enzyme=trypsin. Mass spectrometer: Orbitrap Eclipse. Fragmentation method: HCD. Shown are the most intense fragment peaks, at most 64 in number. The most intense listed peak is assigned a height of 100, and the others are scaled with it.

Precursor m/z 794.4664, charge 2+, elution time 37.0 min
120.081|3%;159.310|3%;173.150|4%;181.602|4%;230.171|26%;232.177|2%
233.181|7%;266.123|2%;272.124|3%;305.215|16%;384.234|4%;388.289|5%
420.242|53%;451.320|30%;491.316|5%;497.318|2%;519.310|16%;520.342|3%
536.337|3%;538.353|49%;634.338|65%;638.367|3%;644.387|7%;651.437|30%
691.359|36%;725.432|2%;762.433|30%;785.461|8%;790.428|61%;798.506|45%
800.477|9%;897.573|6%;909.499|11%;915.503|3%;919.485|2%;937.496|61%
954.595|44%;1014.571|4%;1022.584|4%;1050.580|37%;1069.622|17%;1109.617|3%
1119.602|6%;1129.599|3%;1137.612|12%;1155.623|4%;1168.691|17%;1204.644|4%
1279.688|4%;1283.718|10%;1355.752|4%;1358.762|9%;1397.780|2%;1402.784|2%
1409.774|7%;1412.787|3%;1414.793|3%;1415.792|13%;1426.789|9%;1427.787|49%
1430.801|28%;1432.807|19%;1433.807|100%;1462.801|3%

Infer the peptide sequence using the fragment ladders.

The precursor sits at m/z 794.4664 with charge 2+, so the neutral mass is 1586.918 Da.

y series (read from the C-terminus; start 19.018, water plus a proton):
y1 451.320: +432.302 = K(+304.21)
y2 538.353: +87.033 = S
y3 651.437: +113.084 = L/I
y4 798.506: +147.069 = F
y5 897.573: +99.067 = V
y6 954.595: +57.022 = G
y7 1069.622: +115.027 = D
y8 1168.691: +99.069 = V
Delta (MH+ - last y): 419.23 = D with the terminal +304.21

b series, reading in from the N-terminus, initial value a proton (1.007):
b1 420.242: +419.235 = D with the terminal +304.21
b2 519.310: +99.068 = V
b3 634.338: +115.028 = D
b4 691.359: +57.021 = G
b5 790.428: +99.069 = V
b6 937.496: +147.068 = F
b7 1050.580: +113.084 = L/I
b8 1137.612: +87.032 = S
From the last b ion up to MH+ less water: 432.30 = K(+304.21)

Match: [+304.2071]-DVDGVFLSK[+304.2071], calculated mass 1586.917 Da. The steps do not tell L from I, so the letters chosen there are not shown by the ladders.

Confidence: firm, 99%
Identified fragments:
634.34 → b3
790.43 → b5
937.50 → b6
420.24 → b1
538.35 → y2
798.51 → y4
954.60 → y6
1050.58 → b7
691.36 → b4
651.44 → y3
451.32 → y1
762.43 → a5
1168.69 → y8
1069.62 → y7
305.22 → intact tag
519.31 → b2
1137.61 → b8
909.50 → a6
785.46 → prec-H2O++
1119.60 → b8-H2O
897.57 → y5
491.32 → a2
1022.58 → a7
272.12 → internal-VDG
1109.62 → a8
520.34 → y2-H2O
120.08 → Imm-F
919.49 → b6-H2O